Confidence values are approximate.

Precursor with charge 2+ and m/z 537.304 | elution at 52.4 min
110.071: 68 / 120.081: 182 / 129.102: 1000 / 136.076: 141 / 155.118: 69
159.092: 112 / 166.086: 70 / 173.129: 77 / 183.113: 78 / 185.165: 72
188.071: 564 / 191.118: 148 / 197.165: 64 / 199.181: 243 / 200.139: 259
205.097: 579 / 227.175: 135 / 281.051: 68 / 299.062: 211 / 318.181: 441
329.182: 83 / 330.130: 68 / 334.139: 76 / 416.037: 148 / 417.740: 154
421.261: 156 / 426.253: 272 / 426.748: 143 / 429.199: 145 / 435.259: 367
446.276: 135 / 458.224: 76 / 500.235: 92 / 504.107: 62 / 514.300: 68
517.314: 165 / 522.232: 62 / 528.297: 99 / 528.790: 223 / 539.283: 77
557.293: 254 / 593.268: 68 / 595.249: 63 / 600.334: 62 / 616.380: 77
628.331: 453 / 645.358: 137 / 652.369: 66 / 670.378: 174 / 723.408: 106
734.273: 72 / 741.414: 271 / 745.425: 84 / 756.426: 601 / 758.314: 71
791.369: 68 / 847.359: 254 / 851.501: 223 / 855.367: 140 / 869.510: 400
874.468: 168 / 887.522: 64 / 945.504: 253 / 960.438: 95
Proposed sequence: KAEEVAKLW
Chance of being right: 0.99
Next best: none
Formula: C50H80N12O14
Calculated mass: 1072.5917 Da
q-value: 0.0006
From protein: ETS domain-containing protein Elk-3 (ELK3, P41970)
Residues: 37-45
Precursor neutral mass: 1072.593 Da
Residues whose order the peaks leave open: none
Assignments: 159.09 -> Imm-W | 183.11 -> b2-NH3+ | 200.14 -> b2+ | 205.10 -> y1+ | 318.18 -> y2+ | 329.18 -> b3+ | 330.13 -> int. AEE | 426.25 -> b8-H2O++ | 426.75 -> b8-NH3++ | 429.20 -> int. AEEV | 435.26 -> b8++ | 446.28 -> y3+ | 458.22 -> b4+ | 517.31 -> y4+ | 528.30 -> parent-H2O++ | 528.79 -> parent-NH3++ | 539.28 -> b5-H2O+ | 557.29 -> b5+ | 600.33 -> a6+ | 616.38 -> y5+ | 628.33 -> b6+ | 745.43 -> y6+ | 756.43 -> b7+ | 851.50 -> b8-H2O+ | 869.51 -> b8+ | 874.47 -> y7+ | 945.50 -> y8+

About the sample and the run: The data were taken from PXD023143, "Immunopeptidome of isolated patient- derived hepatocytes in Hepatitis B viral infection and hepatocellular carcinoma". Sampled organism(s): Homo sapiens. Sample conditions: extract: HLA-I bound peptides (immunoprecipitation). Enzyme: none (no digestion step). Data were collected with HCD fragmentation on Orbitrap Fusion Lumos.